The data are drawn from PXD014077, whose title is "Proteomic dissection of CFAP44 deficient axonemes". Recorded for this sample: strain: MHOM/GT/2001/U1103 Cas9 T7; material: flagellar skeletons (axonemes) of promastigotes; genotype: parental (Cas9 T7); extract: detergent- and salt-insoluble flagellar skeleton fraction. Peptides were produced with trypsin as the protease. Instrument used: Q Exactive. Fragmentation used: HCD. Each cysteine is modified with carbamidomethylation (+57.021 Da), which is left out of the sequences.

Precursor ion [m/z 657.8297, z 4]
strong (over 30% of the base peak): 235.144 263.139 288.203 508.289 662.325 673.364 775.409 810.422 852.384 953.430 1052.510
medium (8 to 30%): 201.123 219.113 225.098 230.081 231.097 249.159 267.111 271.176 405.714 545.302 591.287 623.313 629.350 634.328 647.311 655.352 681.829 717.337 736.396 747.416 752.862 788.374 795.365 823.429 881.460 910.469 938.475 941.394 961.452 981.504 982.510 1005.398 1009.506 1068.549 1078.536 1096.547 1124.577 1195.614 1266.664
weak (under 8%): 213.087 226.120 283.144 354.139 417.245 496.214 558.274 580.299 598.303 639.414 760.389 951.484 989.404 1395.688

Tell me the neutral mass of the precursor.
Applying (m/z − 1.00728) × 4 yields 2627.290 Da.

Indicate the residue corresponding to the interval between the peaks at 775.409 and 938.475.
The spacing comes out at 163.066. That corresponds to tyrosine (Y), residue mass 163.063.

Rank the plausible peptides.
ERAAYALYASHEAAAATAHQQELR
Confidence: firm, 98%

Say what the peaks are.
271.176 = y2-NH3 | 288.203 = y2 | 354.139 = SHE internal | 405.714 = y6^2 | 417.245 = y3 | 545.302 = y4 | 591.287 = b5 | 598.303 = y11^2 | 634.328 = a6 | 655.352 = y5-H2O | 662.325 = b6 | 673.364 = y5 | 681.829 = b12^2 | 717.337 = b13^2 | 747.416 = a7 | 752.862 = b14^2 | 775.409 = b7 | 788.374 = b15^2 | 810.422 = y6 | 881.460 = y7 | 938.475 = b8 | 982.510 = y8 | 1009.506 = b9 | 1068.549 = a10 | 1078.536 = b10-H2O | 1096.547 = b10 | 1124.577 = y10 | 1195.614 = y11 | 1266.664 = y12 | 1395.688 = y13

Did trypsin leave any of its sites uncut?
The sequence shows 1: after R2.

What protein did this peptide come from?
Uncharacterized protein (LMXM_16_1100, E9AQR9), residues 261 to 284.

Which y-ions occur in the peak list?
y2, y3, y4, y5, y6, y7, y8, y10, y11, y12 and y13.

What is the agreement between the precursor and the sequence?
The computed m/z is 657.8283; the error is therefore +2.1 ppm.